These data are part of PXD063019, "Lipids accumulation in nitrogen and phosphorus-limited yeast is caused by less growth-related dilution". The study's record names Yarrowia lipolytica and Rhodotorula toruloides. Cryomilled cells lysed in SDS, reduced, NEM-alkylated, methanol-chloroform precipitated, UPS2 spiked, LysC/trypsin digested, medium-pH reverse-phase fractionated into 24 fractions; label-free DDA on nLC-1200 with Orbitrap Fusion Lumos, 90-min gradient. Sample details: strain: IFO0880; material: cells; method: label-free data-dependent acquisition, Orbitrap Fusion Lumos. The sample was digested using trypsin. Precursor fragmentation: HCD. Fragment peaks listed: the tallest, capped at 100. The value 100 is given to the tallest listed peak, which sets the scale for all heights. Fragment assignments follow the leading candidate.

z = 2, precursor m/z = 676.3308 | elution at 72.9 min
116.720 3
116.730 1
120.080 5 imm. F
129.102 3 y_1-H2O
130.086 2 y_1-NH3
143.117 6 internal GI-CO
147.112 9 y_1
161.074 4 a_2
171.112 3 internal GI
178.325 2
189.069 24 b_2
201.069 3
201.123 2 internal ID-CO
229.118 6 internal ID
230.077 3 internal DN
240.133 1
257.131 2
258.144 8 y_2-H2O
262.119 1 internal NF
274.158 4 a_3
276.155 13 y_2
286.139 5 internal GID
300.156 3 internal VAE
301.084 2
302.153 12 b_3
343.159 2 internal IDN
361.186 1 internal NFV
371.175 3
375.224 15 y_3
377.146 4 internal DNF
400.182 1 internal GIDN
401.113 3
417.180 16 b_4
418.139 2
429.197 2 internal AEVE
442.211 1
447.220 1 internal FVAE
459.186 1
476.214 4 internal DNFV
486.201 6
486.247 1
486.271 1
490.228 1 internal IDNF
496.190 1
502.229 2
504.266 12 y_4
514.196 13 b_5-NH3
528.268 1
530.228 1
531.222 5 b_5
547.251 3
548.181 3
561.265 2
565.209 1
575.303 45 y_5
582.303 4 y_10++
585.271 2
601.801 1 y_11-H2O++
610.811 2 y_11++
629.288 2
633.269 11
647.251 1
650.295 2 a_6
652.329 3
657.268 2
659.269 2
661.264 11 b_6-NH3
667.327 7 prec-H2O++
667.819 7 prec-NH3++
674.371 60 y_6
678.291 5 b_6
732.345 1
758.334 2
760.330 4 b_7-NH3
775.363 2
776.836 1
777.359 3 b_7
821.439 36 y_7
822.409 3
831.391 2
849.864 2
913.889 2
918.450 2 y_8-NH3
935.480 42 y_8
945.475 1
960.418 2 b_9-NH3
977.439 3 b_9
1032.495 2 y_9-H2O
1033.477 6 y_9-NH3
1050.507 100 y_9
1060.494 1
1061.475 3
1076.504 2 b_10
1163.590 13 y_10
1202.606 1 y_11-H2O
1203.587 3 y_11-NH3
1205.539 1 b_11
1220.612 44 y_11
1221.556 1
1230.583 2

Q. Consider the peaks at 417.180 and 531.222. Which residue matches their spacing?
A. That is a gap of 114.042, so it matches asparagine (N) (residue mass 114.043).

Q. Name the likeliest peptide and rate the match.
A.
1. MGIDNFVAEVEK	0.99

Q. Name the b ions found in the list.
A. b2, b3, b4, b5, b6, b7, b9, b10 and b11.

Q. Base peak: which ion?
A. m/z 1050.507 is labelled y_9, which refers to the last 9 residues (DNFVAEVEK), charge 1+.

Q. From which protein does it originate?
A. assimilatory sulfite reductase (NADPH) (FGENESH: predicted gene_1.333, A0A0K3C730, Rhodotorula toruloides), residues 1312 to 1323; it is shared, with other genes numbering 3.

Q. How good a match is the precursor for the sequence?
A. Theoretical m/z = 676.3318, thus error = -1.4 ppm.